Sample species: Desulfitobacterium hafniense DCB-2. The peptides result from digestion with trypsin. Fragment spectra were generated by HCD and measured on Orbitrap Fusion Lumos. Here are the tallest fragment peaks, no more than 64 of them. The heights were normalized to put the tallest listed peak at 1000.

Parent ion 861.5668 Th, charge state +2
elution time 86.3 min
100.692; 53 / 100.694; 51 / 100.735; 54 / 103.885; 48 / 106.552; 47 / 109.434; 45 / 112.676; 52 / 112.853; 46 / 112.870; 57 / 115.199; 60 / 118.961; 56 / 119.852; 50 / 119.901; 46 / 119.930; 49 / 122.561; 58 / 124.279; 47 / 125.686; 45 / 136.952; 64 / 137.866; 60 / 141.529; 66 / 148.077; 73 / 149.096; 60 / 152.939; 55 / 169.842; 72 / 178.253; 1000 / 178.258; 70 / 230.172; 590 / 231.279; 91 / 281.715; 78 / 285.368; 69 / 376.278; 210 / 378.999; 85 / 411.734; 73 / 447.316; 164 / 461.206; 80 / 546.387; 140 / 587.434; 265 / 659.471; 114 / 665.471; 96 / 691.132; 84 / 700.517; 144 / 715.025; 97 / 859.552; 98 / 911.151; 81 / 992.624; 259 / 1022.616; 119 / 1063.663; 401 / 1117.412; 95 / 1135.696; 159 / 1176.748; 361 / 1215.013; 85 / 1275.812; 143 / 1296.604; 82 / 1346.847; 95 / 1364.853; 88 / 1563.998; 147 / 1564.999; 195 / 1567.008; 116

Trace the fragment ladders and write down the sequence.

Precursor m/z 861.5668, charge 2+, neutral mass 1721.119 Da.

y ions, from the C-terminus, starting at water plus a proton (19.018):
y1 376.278: +357.260 = K(+229.16)
y2 447.316: +71.038 = A
y3 546.387: +99.071 = V
y4 659.471: +113.084 = L/I
y6 859.552: +200.081 = a gap that could be A + E
y7 1022.616: +163.064 = Y
y8 1135.696: +113.080 = L/I
From the final y ion to the full peptide (MH+): 586.43 = K(+229.16) with the terminal +229.16

From a start of one proton (1.007), the b ions read from the N-terminal end:
b1 587.434: +586.427 = K(+229.16) with the terminal +229.16
b2 700.517: +113.083 = L/I
b4 992.624: +292.107 = a gap that could be E + Y
b5 1063.663: +71.039 = A
b6 1176.748: +113.085 = L/I
b7 1275.812: +99.064 = V
b8 1346.847: +71.035 = A
Last b ion to whole peptide (MH+, less water): 357.27 = K(+229.16)

The complement of y 859.552 lies 129.04 from b 992.624: E

Match: (+229.16)-K(+229.16)IYEAIVAK(+229.16), calculated mass 1721.106 Da. The ladders do not distinguish L from I.

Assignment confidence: 99%
Interpreted peaks: 230.172 is tag ion | 376.278 is y1 | 447.316 is y2 | 546.387 is y3 | 587.434 is b1 | 659.471 is y4 | 700.517 is b2 | 859.552 is y6 | 992.624 is b4 | 1022.616 is y7 | 1063.663 is b5 | 1135.696 is y8 | 1176.748 is b6 | 1275.812 is b7 | 1346.847 is b8